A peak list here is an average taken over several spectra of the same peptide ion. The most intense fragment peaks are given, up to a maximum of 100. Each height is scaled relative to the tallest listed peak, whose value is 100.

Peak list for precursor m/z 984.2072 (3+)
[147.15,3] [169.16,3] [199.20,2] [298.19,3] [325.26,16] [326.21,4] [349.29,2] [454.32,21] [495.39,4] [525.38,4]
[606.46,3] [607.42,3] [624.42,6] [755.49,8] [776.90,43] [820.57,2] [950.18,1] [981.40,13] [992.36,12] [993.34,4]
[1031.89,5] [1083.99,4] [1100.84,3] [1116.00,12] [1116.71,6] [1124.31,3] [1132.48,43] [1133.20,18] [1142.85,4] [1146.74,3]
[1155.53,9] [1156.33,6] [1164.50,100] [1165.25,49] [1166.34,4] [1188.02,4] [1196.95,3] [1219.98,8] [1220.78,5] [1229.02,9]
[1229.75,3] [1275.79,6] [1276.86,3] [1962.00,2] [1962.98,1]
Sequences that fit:
  VAPNIEPPATPLSLM(ox)QPRPPTPATIPTK - strong
Calculated monoisotopic mass: 2949.5998 Da
Intensity explained: 53%
Bond coverage: 8 of 27
Peak identities:
- 147.15: y1
- 454.32: y9-H2O^2
- 495.39: b5
- 606.46: b6-H2O
- 624.42: b6
- 776.90: y22^3
- 981.40: y18^2
- 1031.89: y19^2
- 1116.00: y21^2
- 1155.53: y22-H2O^2 or y22-NH3^2
- 1164.50: y22^2
- 1196.95: b23^2
- 1219.98: y23-H2O^2
- 1229.02: y23^2
- 1275.79: y12
- 1276.86: y12 13C

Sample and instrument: The biological source of the sample is Zea mays. Which fragmentation method? HCD. MS2 resolution: low (0.5 m/z tolerance).